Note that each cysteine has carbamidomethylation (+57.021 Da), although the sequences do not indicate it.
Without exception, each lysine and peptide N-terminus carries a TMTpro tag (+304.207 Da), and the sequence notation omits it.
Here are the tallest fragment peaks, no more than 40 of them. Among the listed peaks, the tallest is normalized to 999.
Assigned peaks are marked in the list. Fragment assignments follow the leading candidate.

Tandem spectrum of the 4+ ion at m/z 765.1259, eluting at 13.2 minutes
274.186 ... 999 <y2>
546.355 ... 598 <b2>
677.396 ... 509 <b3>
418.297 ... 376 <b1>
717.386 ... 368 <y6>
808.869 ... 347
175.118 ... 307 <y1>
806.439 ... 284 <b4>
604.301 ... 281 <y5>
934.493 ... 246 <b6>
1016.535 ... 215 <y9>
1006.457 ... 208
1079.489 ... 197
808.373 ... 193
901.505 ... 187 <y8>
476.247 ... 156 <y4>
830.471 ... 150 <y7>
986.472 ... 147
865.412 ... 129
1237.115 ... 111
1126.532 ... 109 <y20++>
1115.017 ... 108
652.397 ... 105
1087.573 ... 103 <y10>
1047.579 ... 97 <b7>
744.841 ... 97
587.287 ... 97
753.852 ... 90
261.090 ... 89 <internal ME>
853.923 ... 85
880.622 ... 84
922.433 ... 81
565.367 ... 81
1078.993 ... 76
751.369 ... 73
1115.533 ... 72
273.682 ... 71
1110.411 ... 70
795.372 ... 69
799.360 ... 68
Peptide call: LQMEAGLCEEQLNQADALLQSDVR, carrying a sodium ion in place of a proton (+21.982 Da) at an undetermined site
Match probability: 90%
Taxon: Homo sapiens

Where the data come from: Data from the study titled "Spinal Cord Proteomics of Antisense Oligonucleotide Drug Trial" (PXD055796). The sample is from Homo sapiens. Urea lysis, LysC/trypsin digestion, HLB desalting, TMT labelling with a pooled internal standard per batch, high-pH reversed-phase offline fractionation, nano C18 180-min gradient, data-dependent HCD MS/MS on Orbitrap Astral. Sample details: run type: fraction series; material: spinal cord tissue; extract: high-pH reversed-phase peptide fraction; fraction: 57. Proteolytic enzyme: trypsin. Precursors were fragmented using HCD; instrument: Orbitrap Astral.